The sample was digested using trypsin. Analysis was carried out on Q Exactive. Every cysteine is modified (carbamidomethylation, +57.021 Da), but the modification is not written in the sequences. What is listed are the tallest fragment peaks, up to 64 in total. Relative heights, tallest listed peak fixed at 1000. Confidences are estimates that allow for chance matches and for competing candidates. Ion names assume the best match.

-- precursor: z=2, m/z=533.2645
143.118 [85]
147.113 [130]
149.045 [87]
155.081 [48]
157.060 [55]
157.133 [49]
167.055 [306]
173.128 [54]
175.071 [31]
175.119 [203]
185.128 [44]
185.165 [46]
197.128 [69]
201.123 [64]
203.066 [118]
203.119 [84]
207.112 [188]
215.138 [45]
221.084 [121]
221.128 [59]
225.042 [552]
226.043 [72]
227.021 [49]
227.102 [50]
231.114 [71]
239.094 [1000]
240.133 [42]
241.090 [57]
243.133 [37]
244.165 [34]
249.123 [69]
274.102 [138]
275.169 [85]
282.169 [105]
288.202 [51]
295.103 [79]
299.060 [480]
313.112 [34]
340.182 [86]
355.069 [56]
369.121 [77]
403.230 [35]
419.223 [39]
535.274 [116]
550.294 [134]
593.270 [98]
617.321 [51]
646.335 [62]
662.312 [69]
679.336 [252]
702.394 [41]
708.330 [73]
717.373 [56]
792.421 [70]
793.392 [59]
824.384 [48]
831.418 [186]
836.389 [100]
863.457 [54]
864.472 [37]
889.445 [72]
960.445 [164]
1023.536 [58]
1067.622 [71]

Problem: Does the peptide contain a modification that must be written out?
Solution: Nope.

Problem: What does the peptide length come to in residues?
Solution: Residues: 9.

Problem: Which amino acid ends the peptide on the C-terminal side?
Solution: Lysine (K)

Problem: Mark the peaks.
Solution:
y1 147.11
y2 275.17
y3 403.23
y4 550.29
y5 679.34
y6 792.42
y7 863.46
b2 203.07
b3 274.10
y5-NH3 662.31
a2 175.07

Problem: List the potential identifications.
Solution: SDALEFQQK
Confidence: firm, 99%

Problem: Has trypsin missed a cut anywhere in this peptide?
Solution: The peptide contains none.

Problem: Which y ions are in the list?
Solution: y1, y2, y3, y4, y5, y6 and y7.